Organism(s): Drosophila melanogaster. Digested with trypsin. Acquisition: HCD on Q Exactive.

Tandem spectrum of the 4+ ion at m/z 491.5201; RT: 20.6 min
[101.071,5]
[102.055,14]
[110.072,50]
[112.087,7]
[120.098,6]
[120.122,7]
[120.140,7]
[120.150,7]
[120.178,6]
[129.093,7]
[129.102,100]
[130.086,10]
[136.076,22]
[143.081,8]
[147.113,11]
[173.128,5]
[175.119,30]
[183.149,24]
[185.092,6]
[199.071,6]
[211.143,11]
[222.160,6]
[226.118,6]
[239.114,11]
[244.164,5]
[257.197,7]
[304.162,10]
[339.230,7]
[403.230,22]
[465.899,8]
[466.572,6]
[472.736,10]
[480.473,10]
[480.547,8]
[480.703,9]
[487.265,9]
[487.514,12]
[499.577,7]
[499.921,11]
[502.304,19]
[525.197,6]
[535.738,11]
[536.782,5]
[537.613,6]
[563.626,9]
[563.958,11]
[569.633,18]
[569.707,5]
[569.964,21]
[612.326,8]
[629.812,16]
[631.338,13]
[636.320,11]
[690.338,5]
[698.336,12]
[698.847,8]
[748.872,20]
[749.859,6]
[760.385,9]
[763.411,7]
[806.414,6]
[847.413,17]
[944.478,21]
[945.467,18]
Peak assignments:
* 102.055 = immonium E
* 110.072 = immonium H
* 112.087 = immonium R-NH3
* 120.098 = b2-H2O++
* 129.102 = b2++
* 175.119 = y1
* 183.149 = PI-CO internal
* 185.092 = PS internal
* 211.143 = PI internal
* 239.114 = TH internal
* 257.197 = b2
* 304.162 = y2
* 403.230 = y3
* 465.899 = y12+++
* 472.736 = y8++
* 487.265 = precursor-NH3++++
* 487.514 = precursor-NH3++++ iso1
* 499.577 = y13+++
* 502.304 = y4
* 536.782 = y9++
* 569.633 = y15+++
* 569.964 = y15+++ iso1
* 612.326 = y16+++
* 629.812 = y11++
* 631.338 = y5
* 698.336 = y12++
* 748.872 = y13++
* 760.385 = y6
* 847.413 = y7
* 944.478 = y8
Candidates, best first:
* KKPITHADKPSEEVVER | confident
Molecular formula: C85H143N25O28
Monoisotopic mass: 1962.0534 Da
Precursor error: -1.1 ppm
Matched intensity: 65%
Backbone bonds with an ion: 14 of 16
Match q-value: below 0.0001
Organism: Drosophila melanogaster
Stretches of unproven order: P3-I4, A7-D8